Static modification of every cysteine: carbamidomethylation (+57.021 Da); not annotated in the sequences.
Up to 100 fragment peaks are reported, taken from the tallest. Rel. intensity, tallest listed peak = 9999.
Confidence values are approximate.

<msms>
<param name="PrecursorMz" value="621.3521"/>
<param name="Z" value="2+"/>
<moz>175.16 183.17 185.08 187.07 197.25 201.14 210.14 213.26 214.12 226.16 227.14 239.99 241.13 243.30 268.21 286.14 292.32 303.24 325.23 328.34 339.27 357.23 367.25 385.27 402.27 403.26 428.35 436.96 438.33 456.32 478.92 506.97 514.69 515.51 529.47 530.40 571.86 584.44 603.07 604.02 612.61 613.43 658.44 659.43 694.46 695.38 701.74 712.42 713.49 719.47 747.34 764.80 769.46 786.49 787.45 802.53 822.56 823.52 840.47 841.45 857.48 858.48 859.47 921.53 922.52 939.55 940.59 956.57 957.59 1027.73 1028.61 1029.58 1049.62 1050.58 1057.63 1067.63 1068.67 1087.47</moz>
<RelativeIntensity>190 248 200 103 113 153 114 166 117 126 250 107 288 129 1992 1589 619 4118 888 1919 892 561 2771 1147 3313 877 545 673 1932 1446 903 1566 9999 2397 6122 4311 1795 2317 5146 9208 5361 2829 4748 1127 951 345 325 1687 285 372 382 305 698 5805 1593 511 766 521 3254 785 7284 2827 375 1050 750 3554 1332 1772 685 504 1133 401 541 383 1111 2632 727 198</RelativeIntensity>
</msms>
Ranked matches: {"AITVAQQQVQR": 0.99}
Error: +0.7 ppm
Bond coverage: 9 of 10
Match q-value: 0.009
Protein: SWI/SNF chromatin-remodeling complex subunit SNF5 (SNF5, P18480)
Location: 158-168
Organism: Saccharomyces cerevisiae
Peaks accounted for: y1 = 175.16; b2 = 185.08; b3-H2O = 268.21; b3 or y2-NH3 = 286.14; y2 = 303.24; a4 = 357.23; b4-H2O = 367.25; b4 = 385.27; y3 = 402.27; y3 iso1 = 403.26; a5 = 428.35; b5-H2O = 438.33; b5 = 456.32; y8^2+ = 478.92; y9^2+ = 529.47; b6 = 584.44; prec-H2O^2+ = 612.61; y5 = 658.44; y5 iso1 = 659.43; b7-H2O = 694.46; b7 = 712.42; b7 iso1 = 713.49; y6-NH3 = 769.46; y6 = 786.49; y6 iso1 = 787.45; b8-H2O = 822.56; b8 = 840.47; b8 iso1 = 841.45; y7 = 857.48; y7 iso1 = 858.48; b9-H2O = 921.53; b9 = 939.55; b9 iso1 = 940.59; y8 = 956.57; y8 iso1 = 957.59; b10-H2O = 1049.62; y9 = 1057.63; b10 = 1067.63; b10 iso1 = 1068.67

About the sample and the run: Species of origin: Saccharomyces cerevisiae. The sample: material: Snf2-GFP affinity purification; extract: GFP nanobody pull-down, in-gel trypsin digest. The enzyme used for digestion was trypsin. Note that the instrument was Orbitrap Fusion. Fragment tolerance: 0.5 m/z.